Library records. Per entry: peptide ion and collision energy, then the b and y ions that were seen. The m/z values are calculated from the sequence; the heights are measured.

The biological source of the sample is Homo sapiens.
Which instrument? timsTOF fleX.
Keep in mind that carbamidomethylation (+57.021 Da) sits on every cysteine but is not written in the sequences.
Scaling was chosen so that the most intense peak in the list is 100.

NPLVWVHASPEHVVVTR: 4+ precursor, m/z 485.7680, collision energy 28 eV
276.167 35 "y2"
355.719 90 "y6++"
375.235 32 "y3"
424.255 64 "b4"
459.253 30 "b8++"
468.767 100 "y8++"
474.303 90 "y4"
512.283 56 "y9++"
547.801 70 "y10++"
573.372 67 "y5"
616.331 69 "y11++"
665.865 72 "y12++"
709.403 51 "b6"
710.431 66 "y6"
733.881 66 "b13++"
758.905 82 "y13++"
839.473 38 "y7"
936.526 43 "y8"
1023.558 59 "y9"
1094.595 8 "y10"
1231.654 42 "y11"

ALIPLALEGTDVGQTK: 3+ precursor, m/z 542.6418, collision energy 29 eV
433.241 66 "y4"
532.309 65 "y5"
579.386 83 "b6"
647.336 39 "y6"
692.471 40 "b7"
721.398 100 "y14++"
748.384 78 "y7"
805.405 46 "y8"
934.448 30 "y9"
1047.532 62 "y10"

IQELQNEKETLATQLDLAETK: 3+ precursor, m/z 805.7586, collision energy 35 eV
248.160 49 "y2"
371.193 19 "b3"
377.203 54 "y3"
509.774 58 "y9++"
545.293 36 "y10++"
561.324 36 "y5"
607.307 48 "b10++"
612.335 44 "b5"
663.849 83 "b11++"
676.351 56 "y6"
699.367 37 "b12++"
726.378 37 "b6"
749.891 100 "b13++"
780.928 74 "y14++"
789.435 50 "y7"
855.421 48 "b7"
870.462 32 "b15++"
902.470 52 "y16++"
917.494 26 "y8"
966.500 44 "y17++"
984.518 53 "b17++"
1018.542 37 "y9"
1023.042 79 "y18++"
1084.558 77 "b19++"
1087.563 58 "y19++"
1089.579 17 "y10"
1112.558 66 "b9"
1151.592 58 "y20++"

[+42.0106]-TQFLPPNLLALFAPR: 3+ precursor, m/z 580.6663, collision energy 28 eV
272.124 51 "b2"
343.209 59 "y3"
394.245 37 "y7++"
419.193 34 "b3"
490.277 52 "y4"
532.277 32 "b4"
556.335 74 "y10++"
603.361 44 "y5"
604.861 99 "y11++"
661.403 47 "y12++"
674.398 100 "y6"
787.482 45 "y7"
840.425 6 "b7"
900.567 29 "y8"
953.509 28 "b8"
1014.609 18 "y9"
1111.662 48 "y10"
1208.715 26 "y11"